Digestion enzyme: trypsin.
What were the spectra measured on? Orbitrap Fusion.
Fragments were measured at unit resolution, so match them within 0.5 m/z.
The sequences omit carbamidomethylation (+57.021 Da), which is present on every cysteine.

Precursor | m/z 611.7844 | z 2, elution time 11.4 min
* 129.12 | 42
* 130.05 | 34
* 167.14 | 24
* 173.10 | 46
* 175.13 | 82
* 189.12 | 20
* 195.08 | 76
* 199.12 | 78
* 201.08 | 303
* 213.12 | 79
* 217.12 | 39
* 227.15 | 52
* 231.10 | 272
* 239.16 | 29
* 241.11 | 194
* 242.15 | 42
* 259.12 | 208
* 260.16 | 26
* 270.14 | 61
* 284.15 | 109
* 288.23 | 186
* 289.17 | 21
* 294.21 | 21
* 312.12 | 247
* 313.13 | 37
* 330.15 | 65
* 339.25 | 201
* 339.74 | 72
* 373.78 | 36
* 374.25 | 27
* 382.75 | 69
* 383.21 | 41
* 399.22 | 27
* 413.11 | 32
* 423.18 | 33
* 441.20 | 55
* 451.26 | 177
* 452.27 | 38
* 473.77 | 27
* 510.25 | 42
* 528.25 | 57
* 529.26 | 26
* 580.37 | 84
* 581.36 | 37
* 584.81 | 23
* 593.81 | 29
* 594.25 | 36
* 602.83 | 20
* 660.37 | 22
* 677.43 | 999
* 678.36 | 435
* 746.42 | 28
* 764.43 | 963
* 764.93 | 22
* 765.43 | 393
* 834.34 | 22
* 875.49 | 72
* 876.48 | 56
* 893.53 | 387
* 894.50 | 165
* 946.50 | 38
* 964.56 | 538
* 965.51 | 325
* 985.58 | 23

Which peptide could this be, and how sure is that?
EEAESPEYLR, probability 99%

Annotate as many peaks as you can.
175.13 (y1), 231.10 (a2), 241.11 (b2-H2O), 259.12 (b2), 270.14 (y2-H2O), 288.23 (y2), 312.12 (b3-H2O), 330.15 (b3), 339.25 (y5++), 382.75 (y6++), 441.20 (b4-H2O), 451.26 (y3), 452.27 (y3 13C), 528.25 (b5-H2O), 529.26 (b5-H2O 13C), 580.37 (y4), 581.36 (y4 13C), 602.83 (p-H2O++), 660.37 (y5-NH3), 677.43 (y5), 678.36 (y5 13C), 746.42 (y6-H2O), 764.43 (y6), 875.49 (y7-H2O), 893.53 (y7), 894.50 (y7 13C), 946.50 (y8-H2O), 964.56 (y8), 965.51 (y8 13C)

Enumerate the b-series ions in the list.
b2 and b3.

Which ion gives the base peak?
The peak at m/z 677.43 comes from y5, that is, the last 5 residues (PEYLR), charge 1+.

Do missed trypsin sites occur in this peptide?
Count: 0.

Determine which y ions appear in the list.
y1, y2, y3, y4, y5, y6, y7 and y8.